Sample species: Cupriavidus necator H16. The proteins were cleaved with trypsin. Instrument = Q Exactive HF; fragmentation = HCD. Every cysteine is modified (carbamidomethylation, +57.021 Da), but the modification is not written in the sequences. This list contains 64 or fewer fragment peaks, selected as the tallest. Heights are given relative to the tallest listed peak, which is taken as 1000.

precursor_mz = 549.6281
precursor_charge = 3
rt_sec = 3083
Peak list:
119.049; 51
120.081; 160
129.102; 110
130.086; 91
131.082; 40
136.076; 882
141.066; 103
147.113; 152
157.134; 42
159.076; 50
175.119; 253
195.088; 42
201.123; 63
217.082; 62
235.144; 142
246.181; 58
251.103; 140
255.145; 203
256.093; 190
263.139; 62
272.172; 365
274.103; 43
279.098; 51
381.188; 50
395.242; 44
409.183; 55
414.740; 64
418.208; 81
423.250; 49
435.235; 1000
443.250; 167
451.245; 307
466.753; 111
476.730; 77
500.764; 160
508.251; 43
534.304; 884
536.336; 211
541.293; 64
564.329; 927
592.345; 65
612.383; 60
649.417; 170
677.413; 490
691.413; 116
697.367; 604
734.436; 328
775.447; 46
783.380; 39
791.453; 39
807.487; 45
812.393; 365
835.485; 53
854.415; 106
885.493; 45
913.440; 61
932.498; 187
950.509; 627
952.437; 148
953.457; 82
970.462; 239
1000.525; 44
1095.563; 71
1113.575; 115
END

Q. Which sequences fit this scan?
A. RFFLLGTDYVYPR
Confidence: 99%
Also possible: n/a

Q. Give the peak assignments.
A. 120.081 immonium F | 131.082 internal GT-CO | 136.076 immonium Y | 141.066 internal GT-H2O | 159.076 internal GT | 175.119 y1 | 217.082 internal TD | 235.144 internal YV-CO | 251.103 internal DY-CO | 255.145 y2-NH3 | 256.093 internal GTD-H2O | 263.139 internal YV | 272.172 y2 | 274.103 internal GTD | 279.098 internal DY | 418.208 y3-NH3 | 423.250 a3 | 435.235 y3 | 451.245 b3 | 466.753 b8-H2O^2 | 476.730 y8-H2O^2 | 534.304 y4 | 536.336 a4 | 564.329 b4 | 649.417 a5 | 677.413 b5 | 697.367 y5 | 734.436 b6 | 807.487 a7 | 812.393 y6 | 835.485 b7 | 913.440 y7 | 932.498 b8-H2O | 950.509 b8 | 970.462 y8 | 1095.563 b9-H2O | 1113.575 b9

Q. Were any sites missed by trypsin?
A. The sequence shows 1: after R1.

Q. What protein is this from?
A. Urea ABC transporter substrate-binding protein (BJN34_05700, A0A1U9UKT3), residues 169 to 181.